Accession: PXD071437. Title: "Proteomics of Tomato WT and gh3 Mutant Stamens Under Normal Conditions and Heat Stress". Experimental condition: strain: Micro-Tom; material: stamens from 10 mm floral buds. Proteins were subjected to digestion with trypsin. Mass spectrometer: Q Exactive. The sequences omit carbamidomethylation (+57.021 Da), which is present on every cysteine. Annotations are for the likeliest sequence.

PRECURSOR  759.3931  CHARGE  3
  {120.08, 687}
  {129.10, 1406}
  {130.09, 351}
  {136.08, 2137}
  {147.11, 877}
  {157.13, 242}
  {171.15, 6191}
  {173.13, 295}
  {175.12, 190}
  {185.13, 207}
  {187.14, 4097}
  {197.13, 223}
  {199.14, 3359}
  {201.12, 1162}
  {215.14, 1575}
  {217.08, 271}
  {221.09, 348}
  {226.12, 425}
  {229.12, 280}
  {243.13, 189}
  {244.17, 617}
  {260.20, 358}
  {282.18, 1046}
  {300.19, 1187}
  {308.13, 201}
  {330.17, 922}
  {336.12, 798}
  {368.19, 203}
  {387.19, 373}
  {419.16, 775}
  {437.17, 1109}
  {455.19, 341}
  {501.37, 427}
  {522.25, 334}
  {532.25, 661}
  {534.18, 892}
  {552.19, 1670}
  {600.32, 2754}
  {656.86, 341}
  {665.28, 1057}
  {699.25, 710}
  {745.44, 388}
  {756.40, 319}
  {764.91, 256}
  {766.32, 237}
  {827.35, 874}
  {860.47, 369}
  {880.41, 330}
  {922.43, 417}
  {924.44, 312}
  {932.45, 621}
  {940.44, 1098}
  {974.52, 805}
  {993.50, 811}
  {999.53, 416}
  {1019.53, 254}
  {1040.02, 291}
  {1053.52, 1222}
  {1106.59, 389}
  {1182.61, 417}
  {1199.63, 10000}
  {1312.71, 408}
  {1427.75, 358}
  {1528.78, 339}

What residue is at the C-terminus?
Lysine (K)

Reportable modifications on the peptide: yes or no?
The answer is no.

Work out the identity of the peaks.
129.10 y1-H2O; 130.09 y1-NH3; 136.08 imm Y; 147.11 y1; 171.15 a2; 173.13 VT-CO internal; 187.14 y3++; 197.13 TI-H2O internal; 199.14 b2; 201.12 VT internal; 215.14 TI internal; 217.08 TD internal; 221.09 GY internal; 226.12 PQ internal; 229.12 ID internal; 260.20 y2; 282.18 b3-H2O; 300.19 b3; 330.17 TID internal; 336.12 DGY internal; 387.19 TIDG internal; 437.17 DGYT internal; 455.19 PQND internal; 501.37 y4; 600.32 y10++; 656.86 y11++; 745.44 y6; 764.91 y13++; 860.47 y7; 932.45 y16++; 974.52 y8; 1182.61 y10-NH3; 1199.63 y10; 1312.71 y11; 1427.75 y12; 1528.78 y13

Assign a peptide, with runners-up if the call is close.
VVTIDGYTDIPQNDEDKLLK (99%)

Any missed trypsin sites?
The chain stayed uncut after K17, which makes 1.

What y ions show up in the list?
y1, y2, y3, y4, y6, y7, y8, y10, y11, y12, y13 and y16.